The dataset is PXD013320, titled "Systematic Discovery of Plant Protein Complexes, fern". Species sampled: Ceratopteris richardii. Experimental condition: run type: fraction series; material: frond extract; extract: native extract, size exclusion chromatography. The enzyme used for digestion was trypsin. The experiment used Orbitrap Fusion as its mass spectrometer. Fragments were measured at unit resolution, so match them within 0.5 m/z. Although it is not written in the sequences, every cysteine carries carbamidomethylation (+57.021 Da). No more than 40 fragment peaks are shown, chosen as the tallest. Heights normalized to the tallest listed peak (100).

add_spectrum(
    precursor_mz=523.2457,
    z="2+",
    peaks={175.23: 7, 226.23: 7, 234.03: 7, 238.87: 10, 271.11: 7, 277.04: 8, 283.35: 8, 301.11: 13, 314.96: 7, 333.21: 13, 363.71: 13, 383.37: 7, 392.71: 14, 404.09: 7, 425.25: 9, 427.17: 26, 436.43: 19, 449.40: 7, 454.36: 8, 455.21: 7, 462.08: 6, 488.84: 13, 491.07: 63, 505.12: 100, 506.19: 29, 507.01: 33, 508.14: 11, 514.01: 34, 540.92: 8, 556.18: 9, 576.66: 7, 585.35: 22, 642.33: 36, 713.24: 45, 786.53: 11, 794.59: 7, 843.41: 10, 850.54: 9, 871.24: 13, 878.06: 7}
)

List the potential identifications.
SSSAAGMAAHR
Conf.: 99%

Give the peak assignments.
234.03 a3, 314.96 b4-18, 333.21 b4, 383.37 y3, 392.71 y8(2+), 404.09 b5, 454.36 y4, 514.01 precursor-18(2+), 585.35 y5, 642.33 y6, 713.24 y7, 843.41 a10, 871.24 b10 or y9